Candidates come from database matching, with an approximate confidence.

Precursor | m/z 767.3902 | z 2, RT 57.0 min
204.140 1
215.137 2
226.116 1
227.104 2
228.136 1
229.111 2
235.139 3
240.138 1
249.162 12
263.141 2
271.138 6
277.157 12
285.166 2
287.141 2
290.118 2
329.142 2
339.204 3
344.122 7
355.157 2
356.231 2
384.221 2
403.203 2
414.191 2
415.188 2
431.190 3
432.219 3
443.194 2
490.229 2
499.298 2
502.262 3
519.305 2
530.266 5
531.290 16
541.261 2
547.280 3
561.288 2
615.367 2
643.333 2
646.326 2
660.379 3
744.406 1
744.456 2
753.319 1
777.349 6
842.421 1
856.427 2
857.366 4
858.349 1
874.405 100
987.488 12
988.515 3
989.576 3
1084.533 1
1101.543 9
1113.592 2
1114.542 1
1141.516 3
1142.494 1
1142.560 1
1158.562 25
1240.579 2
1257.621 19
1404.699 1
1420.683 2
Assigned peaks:
432.219	y3 +QER
531.290	y4 +V
646.326	y5 +D
777.349	y6 +M
874.405	y7 +P
987.488	y8 +L
1101.543	y9 +N
1158.562	y10 +G
1257.621	y11 +V
1420.683	y12 +Y
277.157	b2 +IY
547.280	b5 +VGN
660.379	b6 +L
287.141	y2-NH3
415.188	y3-NH3
857.366	y7-NH3
1141.516	y10-NH3
1240.579	y11-NH3
530.266	b5-NH3
643.333	b6-NH3
1084.533	b10-H2O
249.162	a2
228.136	internal-NL
271.138	internal-VGN
384.221	internal-VGNL
443.194	internal-PMDV
ID: IYVGNLPMDVQER
Posterior probability: 0.99
PTMs: none
Monoisotopic mass: 1532.7657 Da
Cleavages seen: 10 of 12
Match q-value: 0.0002
Precursor neutral mass: 1532.766 Da
Residues whose order the peaks leave open: Q11-R13

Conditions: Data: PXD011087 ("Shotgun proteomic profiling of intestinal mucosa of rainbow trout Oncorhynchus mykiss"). The sample comes from Oncorhynchus mykiss. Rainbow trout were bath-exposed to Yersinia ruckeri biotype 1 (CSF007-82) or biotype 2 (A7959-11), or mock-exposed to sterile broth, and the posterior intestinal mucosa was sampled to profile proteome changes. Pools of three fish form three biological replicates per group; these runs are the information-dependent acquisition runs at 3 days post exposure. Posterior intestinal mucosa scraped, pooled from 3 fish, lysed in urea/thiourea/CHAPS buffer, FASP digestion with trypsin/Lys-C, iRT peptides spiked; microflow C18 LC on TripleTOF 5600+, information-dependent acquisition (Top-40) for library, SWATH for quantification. Experimental condition: material: posterior intestinal mucosa; treatment: Yersinia ruckeri biotype 2 (A7959-11) bath exposure; time: 3 days post exposure; extract: FASP tryptic digest. Protease for the digest: trypsin. The experiment used TripleTOF 5600 as its mass spectrometer.